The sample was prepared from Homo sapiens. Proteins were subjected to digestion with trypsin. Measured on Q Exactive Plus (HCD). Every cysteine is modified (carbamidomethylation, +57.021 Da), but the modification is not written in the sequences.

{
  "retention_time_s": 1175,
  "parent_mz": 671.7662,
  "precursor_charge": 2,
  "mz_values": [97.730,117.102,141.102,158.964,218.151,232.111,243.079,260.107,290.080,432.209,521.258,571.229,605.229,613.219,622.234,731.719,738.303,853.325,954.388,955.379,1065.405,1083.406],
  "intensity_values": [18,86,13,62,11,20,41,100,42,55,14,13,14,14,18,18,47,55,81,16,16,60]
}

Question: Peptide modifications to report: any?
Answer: Modifications to report: none.

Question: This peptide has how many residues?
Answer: 12 residues.

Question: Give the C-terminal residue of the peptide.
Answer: Residue: lysine (K).

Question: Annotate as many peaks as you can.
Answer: y2 at 218.15 | a2 at 232.11 | b2 at 260.11 | internal CE at 290.08 | y5 at 521.26 | b5 at 605.23 | y11 2+ at 622.23 | y7 at 738.30 | y9 at 954.39 | y10-H2O at 1065.41

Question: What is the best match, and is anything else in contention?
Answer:
1. VCETDGCSSEAK (confidence 99%)

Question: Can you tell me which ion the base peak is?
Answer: At m/z 260.107 the ion is b2, which denotes the first 2 residues (VC), charge 1+.

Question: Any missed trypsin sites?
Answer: There are none.

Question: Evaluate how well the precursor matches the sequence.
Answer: Since the calculated m/z is 671.7661, the error works out to +0.1 ppm.

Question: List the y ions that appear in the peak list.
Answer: y2, y5, y7, y9 and y11.